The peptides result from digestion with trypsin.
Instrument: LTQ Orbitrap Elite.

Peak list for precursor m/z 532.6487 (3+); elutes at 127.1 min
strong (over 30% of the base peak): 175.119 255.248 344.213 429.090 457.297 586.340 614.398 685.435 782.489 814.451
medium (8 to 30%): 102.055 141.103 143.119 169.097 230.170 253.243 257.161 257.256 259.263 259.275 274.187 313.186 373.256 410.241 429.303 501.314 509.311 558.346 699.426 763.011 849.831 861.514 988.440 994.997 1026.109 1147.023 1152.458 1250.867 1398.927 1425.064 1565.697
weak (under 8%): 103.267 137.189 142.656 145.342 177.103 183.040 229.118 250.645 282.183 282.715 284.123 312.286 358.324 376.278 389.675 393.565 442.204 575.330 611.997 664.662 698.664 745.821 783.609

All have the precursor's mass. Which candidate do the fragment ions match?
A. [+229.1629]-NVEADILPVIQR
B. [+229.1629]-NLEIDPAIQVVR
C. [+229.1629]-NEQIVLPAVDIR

B, namely [+229.1629]-NLEIDPAIQVVR.

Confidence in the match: 0.99
Ion assignments: y1 175.119 | y2 274.187 | y3 373.256 | y4 501.314 | y5 614.398 | y6 685.435 | y7 782.489 | b1 344.213 | b2 457.297 | b3 586.340 | b4 699.426 | b5 814.451 | y2-NH3 257.161 | a2 429.303 | a3 558.346 | int(PA-CO) 141.103 | int(PA) 169.097 | int(ID) 229.118 | int(PAI) 282.183 | int(DPA) 284.123 | int(AIQ) 313.186 | int(PAIQ) 410.241 | int(PAIQV) 509.311 | imm(E) 102.055 | whole tag 230.170